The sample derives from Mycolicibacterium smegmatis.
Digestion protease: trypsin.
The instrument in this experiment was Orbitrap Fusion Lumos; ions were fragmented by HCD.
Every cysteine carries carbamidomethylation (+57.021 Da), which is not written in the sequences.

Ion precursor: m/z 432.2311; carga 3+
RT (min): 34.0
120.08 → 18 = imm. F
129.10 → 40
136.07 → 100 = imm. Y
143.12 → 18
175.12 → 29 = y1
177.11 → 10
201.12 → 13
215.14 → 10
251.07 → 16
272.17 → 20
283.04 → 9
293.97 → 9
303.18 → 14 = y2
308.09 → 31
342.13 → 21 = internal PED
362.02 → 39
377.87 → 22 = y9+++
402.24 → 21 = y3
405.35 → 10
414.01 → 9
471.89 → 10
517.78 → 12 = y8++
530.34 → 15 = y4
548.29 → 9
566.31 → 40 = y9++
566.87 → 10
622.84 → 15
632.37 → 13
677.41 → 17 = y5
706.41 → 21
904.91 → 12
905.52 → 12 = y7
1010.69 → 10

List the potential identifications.
1. YPEDLFKVQR (99%)